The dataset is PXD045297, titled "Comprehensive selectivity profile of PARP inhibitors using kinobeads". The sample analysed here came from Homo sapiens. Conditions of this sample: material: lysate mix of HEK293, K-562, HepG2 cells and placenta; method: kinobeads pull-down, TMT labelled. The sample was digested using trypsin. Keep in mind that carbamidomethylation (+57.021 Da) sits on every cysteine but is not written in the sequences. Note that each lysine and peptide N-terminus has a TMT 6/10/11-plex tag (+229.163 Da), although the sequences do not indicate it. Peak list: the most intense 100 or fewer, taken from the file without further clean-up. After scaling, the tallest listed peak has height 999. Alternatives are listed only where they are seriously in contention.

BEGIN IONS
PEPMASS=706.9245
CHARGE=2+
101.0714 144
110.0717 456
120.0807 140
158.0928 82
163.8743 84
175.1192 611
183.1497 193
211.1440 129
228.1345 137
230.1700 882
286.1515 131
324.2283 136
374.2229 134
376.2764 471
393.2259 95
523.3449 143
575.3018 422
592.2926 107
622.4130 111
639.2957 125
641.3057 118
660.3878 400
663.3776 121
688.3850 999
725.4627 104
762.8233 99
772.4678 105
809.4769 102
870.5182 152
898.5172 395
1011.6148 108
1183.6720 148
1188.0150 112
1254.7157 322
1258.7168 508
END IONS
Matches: {"GSGSGLPLLVQR": "very strong, 99%"}
Modified residues: only the fixed ones
Formula: C59[13C]4H110N17[15N]O18
Calculated mass: 1411.8350 Da
Error: -0.4 ppm
Matched intensity: 53%
Cleavages seen: 6 of 11
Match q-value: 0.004
Specificity: one end was not made by the enzyme
Order not fixed by the main ion series: G1-S2, G3-G5, P7-L8, V10-Q11
Ion assignments: 175.1192: y(1) | 725.4627: y(6) | 374.2229: b(2) | 575.3018: b(5) | 688.3850: b(6) | 898.5172: b(8) | 1011.6148: b(9) | 158.0928: y(1)-NH3 | 286.1515: y(2)-NH3 | 660.3878: a(6) | 324.2283: LPL internal | 101.0714: Imm-Q | 230.1700: cleaved tag